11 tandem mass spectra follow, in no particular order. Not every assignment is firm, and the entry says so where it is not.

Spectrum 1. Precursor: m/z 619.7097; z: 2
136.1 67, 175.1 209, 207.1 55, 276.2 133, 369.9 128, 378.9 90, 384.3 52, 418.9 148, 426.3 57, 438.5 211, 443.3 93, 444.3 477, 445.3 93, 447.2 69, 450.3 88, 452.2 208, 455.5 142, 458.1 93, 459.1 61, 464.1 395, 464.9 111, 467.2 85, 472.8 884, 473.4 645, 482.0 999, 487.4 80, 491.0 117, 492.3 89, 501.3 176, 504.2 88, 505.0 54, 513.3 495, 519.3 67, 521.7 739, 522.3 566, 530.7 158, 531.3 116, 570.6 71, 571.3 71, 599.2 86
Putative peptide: unidentified
Precursor neutral mass: 1237.405 Da

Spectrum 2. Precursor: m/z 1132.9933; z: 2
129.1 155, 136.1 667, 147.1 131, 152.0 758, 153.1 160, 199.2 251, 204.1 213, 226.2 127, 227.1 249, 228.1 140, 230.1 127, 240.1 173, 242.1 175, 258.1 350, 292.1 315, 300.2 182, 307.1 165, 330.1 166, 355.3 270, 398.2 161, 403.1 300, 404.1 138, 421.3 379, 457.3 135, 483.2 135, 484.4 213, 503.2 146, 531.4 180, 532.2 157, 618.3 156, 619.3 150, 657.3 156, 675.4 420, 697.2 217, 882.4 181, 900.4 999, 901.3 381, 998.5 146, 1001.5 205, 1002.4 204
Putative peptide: ILQEYQVQYTPQGDS[+79.9663]DDGK via the M+1 peak
Match probability: 98%
Precursor neutral mass: 2263.972 Da (M+1 peak)
Matched peaks: y1 at 147.1 | y2 at 204.1 | y9 at 998.5 | b2 at 227.1 | b3 at 355.3 | b4 at 484.4 | y1-18 at 129.1 | y5-98 at 503.2 | y6-98 at 618.3 | y7-98 at 675.4 | y9-98 at 900.4 | y10-98 at 1001.5 | a2 at 199.2 | immonium Y at 136.1

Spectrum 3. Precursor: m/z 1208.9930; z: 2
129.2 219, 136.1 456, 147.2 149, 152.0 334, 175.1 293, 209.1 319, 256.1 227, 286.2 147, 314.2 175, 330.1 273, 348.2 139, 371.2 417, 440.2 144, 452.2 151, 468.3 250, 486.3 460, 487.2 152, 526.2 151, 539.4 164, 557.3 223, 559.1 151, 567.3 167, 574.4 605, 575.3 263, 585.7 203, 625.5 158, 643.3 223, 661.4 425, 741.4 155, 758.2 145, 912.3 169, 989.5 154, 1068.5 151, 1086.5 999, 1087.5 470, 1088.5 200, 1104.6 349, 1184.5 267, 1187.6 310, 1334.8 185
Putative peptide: no confident match
Precursor neutral mass: 2415.971 Da

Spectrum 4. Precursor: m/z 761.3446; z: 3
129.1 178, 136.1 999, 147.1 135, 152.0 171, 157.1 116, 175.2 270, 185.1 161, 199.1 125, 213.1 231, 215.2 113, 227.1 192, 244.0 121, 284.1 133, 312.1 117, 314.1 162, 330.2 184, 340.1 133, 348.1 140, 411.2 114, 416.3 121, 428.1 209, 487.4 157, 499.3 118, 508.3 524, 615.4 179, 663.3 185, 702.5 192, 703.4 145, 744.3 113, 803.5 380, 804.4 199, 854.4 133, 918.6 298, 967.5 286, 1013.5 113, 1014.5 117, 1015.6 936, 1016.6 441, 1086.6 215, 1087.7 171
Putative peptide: GTDS[+79.9663]TSDPELIAPDTSQALQR
Match probability: 35%
Also possible: GTDSTS[+79.9663]DPELIAPDTSQALQR (confidence 25%); GTDST[+79.9663]SDPELIAPDTSQALQR (confidence 25%); GT[+79.9663]DSTSDPELIAPDTSQALQR (confidence 15%)
Precursor neutral mass: 2281.012 Da
Matched peaks for the leading candidate: y1 at 175.2 | y3 at 416.3 | y4 at 487.4 | y5 at 615.4 | y6 at 702.5 | y7 at 803.5 | y8 at 918.6 | y9 at 1015.6 | y9^2 at 508.3 | y10 at 1086.6 | b7 at 744.3 | y1-18 at 157.1 | y7 13C at 804.4 | y9 13C at 1016.6 | y10 13C at 1087.7

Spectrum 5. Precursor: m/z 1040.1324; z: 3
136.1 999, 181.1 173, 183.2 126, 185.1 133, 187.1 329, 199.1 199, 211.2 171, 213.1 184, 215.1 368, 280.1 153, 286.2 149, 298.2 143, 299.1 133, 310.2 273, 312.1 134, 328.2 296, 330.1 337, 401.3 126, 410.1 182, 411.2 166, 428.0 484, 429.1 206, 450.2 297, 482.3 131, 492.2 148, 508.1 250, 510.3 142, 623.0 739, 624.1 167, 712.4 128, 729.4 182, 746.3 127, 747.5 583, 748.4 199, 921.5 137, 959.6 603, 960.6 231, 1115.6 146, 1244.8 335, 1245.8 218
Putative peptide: none found
Precursor neutral mass: 3117.375 Da

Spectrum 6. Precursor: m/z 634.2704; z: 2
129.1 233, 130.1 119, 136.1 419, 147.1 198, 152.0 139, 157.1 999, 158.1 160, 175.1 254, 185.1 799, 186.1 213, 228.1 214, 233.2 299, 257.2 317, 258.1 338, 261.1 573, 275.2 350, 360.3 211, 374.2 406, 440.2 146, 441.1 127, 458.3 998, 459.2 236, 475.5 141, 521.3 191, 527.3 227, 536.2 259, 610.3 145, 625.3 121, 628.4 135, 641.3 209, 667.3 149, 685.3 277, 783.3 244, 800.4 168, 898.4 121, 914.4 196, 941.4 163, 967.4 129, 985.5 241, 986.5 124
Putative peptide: ALANDGTS[+79.9663]PGER
Match probability: 98%
Precursor neutral mass: 1266.526 Da
Matched peaks: y1 at 175.1 | y4 at 458.3 | y7 at 783.3 | y8 at 898.4 | b2 at 185.1 | y4-18 at 440.2 | y5-98 at 527.3 | y6-98 at 628.4 | y7-98 at 685.3 | y8-98 at 800.4 | y9-98 at 914.4 | y10-98 at 985.5 | a2 at 157.1 | a3 at 228.1 | y4 13C at 459.2 | y10-98 13C at 986.5

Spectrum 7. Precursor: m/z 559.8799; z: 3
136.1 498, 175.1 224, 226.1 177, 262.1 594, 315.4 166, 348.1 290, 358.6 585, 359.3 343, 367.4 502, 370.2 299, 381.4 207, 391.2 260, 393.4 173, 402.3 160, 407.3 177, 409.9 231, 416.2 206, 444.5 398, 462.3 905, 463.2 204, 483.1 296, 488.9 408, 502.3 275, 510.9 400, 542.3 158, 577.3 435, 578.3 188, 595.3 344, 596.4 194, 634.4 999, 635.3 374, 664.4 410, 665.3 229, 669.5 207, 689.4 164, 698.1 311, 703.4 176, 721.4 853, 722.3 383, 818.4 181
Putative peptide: S[+79.9663]GSRPQS[+79.9663]PSGDAESR
Match probability: 55%
Also possible: SGS[+79.9663]RPQS[+79.9663]PSGDAESR (confidence 45%)
Precursor neutral mass: 1676.618 Da
Matched peaks for the leading candidate: y1 at 175.1 | y2 at 262.1 | y3 at 391.2 | y4 at 462.3 | y5 at 577.3 | y6 at 634.4 | y7 at 721.4 | y8 at 818.4 | y8^2 at 409.9 | y9-98^2 at 444.5 | b4-98 at 370.2 | b10-98^2 at 502.3 | b10-18^2 at 542.3 | b6-98 or b12-98^2 at 595.3 | b14-98^2 or y7-18 at 703.4 | y4 13C at 463.2 | y5 13C at 578.3 | y6 13C at 635.3 | y7 13C at 722.3

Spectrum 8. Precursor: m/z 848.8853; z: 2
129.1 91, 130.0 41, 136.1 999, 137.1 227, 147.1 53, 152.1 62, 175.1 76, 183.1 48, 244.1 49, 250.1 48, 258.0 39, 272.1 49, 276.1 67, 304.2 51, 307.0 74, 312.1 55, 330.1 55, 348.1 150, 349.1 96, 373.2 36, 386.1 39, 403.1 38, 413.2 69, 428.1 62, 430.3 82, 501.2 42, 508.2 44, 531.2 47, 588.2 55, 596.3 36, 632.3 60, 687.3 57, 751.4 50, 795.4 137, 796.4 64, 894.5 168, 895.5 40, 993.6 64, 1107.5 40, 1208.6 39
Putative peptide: SS[+79.9663]FSTNVVYTTPGTR
Match probability: 35%
Also possible: S[+79.9663]SFSTNVVYTTPGTR (confidence 30%); SSFS[+79.9663]TNVVYTTPGTR (confidence 25%)
Precursor neutral mass: 1695.756 Da
Matched peaks for the leading candidate: y1 at 175.1 | y2 at 276.1 | y4 at 430.3 | y5 at 531.2 | y6 at 632.3 | y7 at 795.4 | y8 at 894.5 | y9 at 993.6 | y10 at 1107.5 | y11 at 1208.6 | y4-17 at 413.2 | b3-98 at 304.2 | b6-17 at 687.3 | immonium Y at 136.1 | y7 13C at 796.4 | y8 13C at 895.5

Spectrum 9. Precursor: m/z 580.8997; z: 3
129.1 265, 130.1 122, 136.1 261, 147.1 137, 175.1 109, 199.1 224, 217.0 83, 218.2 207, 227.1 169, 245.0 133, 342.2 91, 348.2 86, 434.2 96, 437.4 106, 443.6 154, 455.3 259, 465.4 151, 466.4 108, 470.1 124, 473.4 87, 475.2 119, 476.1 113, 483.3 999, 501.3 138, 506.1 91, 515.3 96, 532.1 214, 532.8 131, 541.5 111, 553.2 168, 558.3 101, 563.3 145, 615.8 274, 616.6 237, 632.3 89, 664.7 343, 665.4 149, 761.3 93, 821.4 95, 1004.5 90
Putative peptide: EDAPPEDKES[+79.9663]ESEAK
Match probability: 95%
Precursor neutral mass: 1739.677 Da
Matched peaks: y1 at 147.1 | y2 at 218.2 | y4 at 434.2 | y5 at 563.3 | y10^2 at 616.6 | y11^2 at 664.7 | b2 at 245.0 | b9^2 at 506.1 | y1-18 at 129.1 | y6-98 at 632.3 | y7-98 at 761.3 | y9-98 at 1004.5 | b2-18 at 227.1 | a2 at 217.0

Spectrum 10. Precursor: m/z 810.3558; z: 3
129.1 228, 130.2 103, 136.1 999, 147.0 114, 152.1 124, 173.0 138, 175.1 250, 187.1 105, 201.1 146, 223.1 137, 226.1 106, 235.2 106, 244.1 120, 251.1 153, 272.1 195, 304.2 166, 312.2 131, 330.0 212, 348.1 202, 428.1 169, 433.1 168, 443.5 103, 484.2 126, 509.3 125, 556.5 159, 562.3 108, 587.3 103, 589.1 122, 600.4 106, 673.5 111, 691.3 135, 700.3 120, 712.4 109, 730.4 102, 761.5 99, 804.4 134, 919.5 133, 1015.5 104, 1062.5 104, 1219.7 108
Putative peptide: not identified
Precursor neutral mass: 2428.046 Da

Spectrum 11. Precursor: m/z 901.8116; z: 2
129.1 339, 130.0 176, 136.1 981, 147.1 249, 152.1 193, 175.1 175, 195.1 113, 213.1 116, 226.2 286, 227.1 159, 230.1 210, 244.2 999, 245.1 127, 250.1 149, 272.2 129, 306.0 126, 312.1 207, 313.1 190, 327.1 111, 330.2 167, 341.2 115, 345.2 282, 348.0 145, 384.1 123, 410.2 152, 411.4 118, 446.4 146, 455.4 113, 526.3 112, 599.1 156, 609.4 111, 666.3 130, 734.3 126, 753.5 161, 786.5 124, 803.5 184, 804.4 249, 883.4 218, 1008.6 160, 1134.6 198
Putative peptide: no peptide assigned
Precursor neutral mass: 1801.609 Da

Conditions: The specimen is from Mus musculus. These spectra were measured on Orbitrap Fusion Lumos. Expect fragment mass errors of up to 0.5 m/z.